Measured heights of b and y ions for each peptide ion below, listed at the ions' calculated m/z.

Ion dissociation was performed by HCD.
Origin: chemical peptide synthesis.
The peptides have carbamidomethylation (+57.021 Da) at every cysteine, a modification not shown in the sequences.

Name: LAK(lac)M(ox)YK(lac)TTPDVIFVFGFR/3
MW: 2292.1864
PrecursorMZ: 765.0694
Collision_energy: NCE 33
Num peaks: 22
175.119 131 y1+
185.128 78 b2+
379.209 148 y3+
385.245 230 b3+
526.277 382 y4+
532.280 120 b4+
598.827 33 y10++
625.346 357 y5+
649.351 19 y11++
695.343 112 b5+
772.414 999 y6+
885.498 532 y7+
895.459 120 b6+
984.567 233 y8+
996.507 37 b7+
1097.555 70 b8+
1099.594 189 y9+
1196.646 849 y10+
1297.694 63 y11+
1309.634 45 b10+
1398.742 61 y12+
1408.703 33 b11+

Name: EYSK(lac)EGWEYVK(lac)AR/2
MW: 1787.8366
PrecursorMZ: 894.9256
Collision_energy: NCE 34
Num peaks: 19
175.119 225 y1+
246.156 140 y2+
293.113 72 b2+
380.145 6 b3+
446.272 274 y3+
545.341 167 y4+
580.261 26 b4+
705.357 8 y10++
708.404 352 y5+
709.304 8 b5+
766.325 7 b6+
772.351 7 b11++
837.446 419 y6+
952.405 11 b7+
1023.526 235 y7+
1080.547 999 y8+
1209.590 624 y9+
1409.706 104 y10+
1496.738 160 y11+

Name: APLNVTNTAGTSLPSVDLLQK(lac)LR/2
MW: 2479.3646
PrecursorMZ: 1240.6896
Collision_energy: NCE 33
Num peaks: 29
169.097 195 b2+
175.119 353 y1+
282.181 122 b3+
288.203 68 y2+
396.224 408 b4+
488.319 96 y3+
495.293 292 b5+
596.340 65 b6+
616.378 135 y4+
710.383 57 b7+
729.462 90 y5+
811.431 66 b8+
842.546 494 y6+
882.468 35 b9+
939.489 21 b10+
957.573 133 y7+
1040.537 81 b11+
1056.641 36 y8+
1127.569 70 b12+
1143.673 23 y9+
1240.726 999 y10+
1353.810 144 y11+
1440.842 231 y12+
1541.890 70 y13+
1598.911 280 y14+
1669.948 179 y15+
1770.996 99 y16+
1885.039 70 y17+
1986.087 75 y18+

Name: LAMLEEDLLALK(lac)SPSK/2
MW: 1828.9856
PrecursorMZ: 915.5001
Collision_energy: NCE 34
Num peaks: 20
147.113 200 y1+
185.128 698 b2+
234.145 228 y2+
316.169 593 b3+
331.198 829 y3+
418.230 999 y4+
429.253 94 b4+
618.346 459 y5+
731.430 593 y6+
802.365 184 b7+
802.467 900 y7+
842.447 109 b15++
915.551 722 y8+
1028.635 295 y9+
1099.570 103 b10+
1143.662 403 y10+
1272.705 517 y11+
1401.747 503 y12+
1514.831 225 y13+
1645.872 79 y14+

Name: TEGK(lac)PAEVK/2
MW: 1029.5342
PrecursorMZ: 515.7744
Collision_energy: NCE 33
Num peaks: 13
147.113 183 y1+
231.098 297 b2+
246.181 126 y2+
272.160 16 y5++
288.119 46 b3+
375.224 35 y3+
446.261 35 y4+
488.235 34 b4+
543.314 999 y5+
743.430 57 y6+
785.368 17 b7+
800.451 654 y7+
929.494 48 y8+

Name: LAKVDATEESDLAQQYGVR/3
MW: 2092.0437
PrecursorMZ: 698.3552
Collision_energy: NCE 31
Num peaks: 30
175.119 9 y1+
185.128 2 b2+
274.187 1 y2+
311.669 1 y5++
313.223 1 b3+
331.209 7 y3+
350.205 1 b7++
375.698 1 y6++
411.217 1 y7++
412.292 1 b4+
414.727 1 b8++
479.248 2 b9++
494.272 7 y4+
522.764 1 b10++
527.319 2 b5+
580.278 1 b11++
598.356 1 b6+
622.331 6 y5+
633.310 1 y11++
672.338 1 b13++
699.404 999 b7+
736.367 1 b14++
750.389 7 y6+
821.426 7 y7+
828.446 2 b8+
910.439 1 b17++
934.510 2 y8+
957.489 1 b9+
1136.569 1 y10+
1159.548 1 b11+

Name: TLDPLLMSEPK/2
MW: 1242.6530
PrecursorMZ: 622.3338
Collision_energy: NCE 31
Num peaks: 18
147.113 560 y1+
215.139 999 b2+
244.166 510 y2+
296.144 6 y5++
330.166 409 b3+
373.208 63 y3+
427.219 59 b4+
457.754 318 y8++
460.240 326 y4+
540.303 65 b5+
591.281 514 y5+
653.387 51 b6+
704.365 257 y6+
784.427 8 b7+
817.449 559 y7+
914.502 841 y8+
1029.529 746 y9+
1097.555 10 b10+

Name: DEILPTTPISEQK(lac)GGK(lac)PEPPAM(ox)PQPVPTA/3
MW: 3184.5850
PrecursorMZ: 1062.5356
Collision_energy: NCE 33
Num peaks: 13
191.103 130 y2+
245.077 289 b2+
288.155 999 y3+
358.161 345 b3+
471.245 67 b4+
484.277 105 y5+
568.298 12 b5+
709.388 110 y7+
770.393 42 b7+
856.423 11 y8+
1351.665 28 b24++
1524.779 23 b13+
1838.938 18 b16+

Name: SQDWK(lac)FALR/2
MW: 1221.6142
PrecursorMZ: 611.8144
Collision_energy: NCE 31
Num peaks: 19
175.119 577 y1+
216.098 548 b2+
288.203 125 y2+
331.125 393 b3+
353.716 7 y5++
359.240 331 y3+
432.698 2 b6++
446.756 24 y6++
504.269 323 y7++
506.309 573 y4+
517.204 67 b4+
568.298 6 y8++
706.425 424 y5+
864.389 5 b6+
892.504 524 y6+
935.426 9 b7+
1007.531 999 y7+
1048.510 10 b8+
1135.589 11 y8+